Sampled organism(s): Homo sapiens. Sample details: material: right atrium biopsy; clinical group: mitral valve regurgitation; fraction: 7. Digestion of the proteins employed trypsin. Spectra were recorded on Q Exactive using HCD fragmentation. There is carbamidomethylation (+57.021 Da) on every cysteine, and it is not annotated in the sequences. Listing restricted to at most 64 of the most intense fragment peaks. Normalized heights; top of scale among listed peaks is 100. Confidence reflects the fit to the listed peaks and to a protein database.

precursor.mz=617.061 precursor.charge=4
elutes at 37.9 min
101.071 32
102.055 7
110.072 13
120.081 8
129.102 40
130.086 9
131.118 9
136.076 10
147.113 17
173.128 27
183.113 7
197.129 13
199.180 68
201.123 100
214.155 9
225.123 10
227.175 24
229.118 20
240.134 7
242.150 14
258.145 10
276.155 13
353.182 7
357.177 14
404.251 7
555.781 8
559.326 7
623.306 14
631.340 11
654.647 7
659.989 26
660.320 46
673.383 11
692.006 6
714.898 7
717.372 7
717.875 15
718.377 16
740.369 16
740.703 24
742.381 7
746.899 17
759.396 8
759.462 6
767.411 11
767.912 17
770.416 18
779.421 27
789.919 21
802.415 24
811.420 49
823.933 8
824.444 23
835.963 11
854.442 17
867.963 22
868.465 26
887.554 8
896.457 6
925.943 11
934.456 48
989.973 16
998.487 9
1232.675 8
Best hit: DLQLQCEANVRELHQLQNEK
Posterior probability: 0.99
Mods: only the fixed ones | Matched intensity: 38% | Cleavages seen: 11 of 19 | Protein's organism: Homo sapiens | Neutral mass: 2464.215 Da
Annotated peaks:
- imm Q, 101.071
- imm E, 102.055
- imm H, 110.072
- y(1)-H2O, 129.102
- y(1)-NH3, 130.086
- y(1), 147.113
- a(2), 201.123
- b(2), 229.118
- y(2)-H2O, 258.145
- y(2), 276.155
- b(3), 357.177
- y(15)+++, 623.306
- y(5), 631.340
- y(6), 759.396
- y(13)++, 789.919
- y(14)++, 854.442
- y(7), 896.457
- y(15)-NH3++, 925.943
- y(15)++, 934.456
- y(16)-NH3++, 989.973
- y(16)++, 998.487